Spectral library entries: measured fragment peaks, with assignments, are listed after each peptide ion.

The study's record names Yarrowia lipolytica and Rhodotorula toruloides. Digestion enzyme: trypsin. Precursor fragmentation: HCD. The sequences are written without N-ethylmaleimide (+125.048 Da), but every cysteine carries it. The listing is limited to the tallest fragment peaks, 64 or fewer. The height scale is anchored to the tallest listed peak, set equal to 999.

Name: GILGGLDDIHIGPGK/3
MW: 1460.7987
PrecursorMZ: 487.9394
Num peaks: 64
110.070 53 immonium H
120.080 51
127.085 34
129.101 42 y1-H2O
130.086 26 y1-NH3
136.075 24
141.101 25
143.117 708 a2
147.112 62 y1
148.220 81
171.112 219 b2
178.322 33
197.127 26
199.179 33
201.122 33
223.154 25 internal-IH-CO
225.122 31
228.133 94 internal-LGG
239.173 30
251.149 29 internal-IH
284.195 46 b3
286.139 30 internal-GLD
288.201 24
301.186 97 y3
313.222 67 a4
341.218 31 b4
343.160 39 internal-GGLD
358.207 290 y4
361.221 51 y7++
406.212 23
431.237 121 y13+++
458.189 39
471.291 143 y5
476.248 107 y9++
481.936 35 parent-H2O+++
514.261 46
519.260 25
530.334 25
532.789 102 y10++
541.288 40
541.787 50
543.282 23
561.299 363 y11++
571.272 25
580.806 47 y12-H2O++
581.751 33
589.811 999 y12++
608.350 162 y6
637.346 32 y13-H2O++
646.353 480 y13++
651.314 26
708.331 64
717.372 26
721.434 103 y7
748.417 22
793.405 45
821.415 133
836.462 123 y8
878.441 36
933.473 22 y9-H2O
934.491 61
951.486 276 y9
991.516 26 b10
1178.611 66 y12
ID confidence: 99%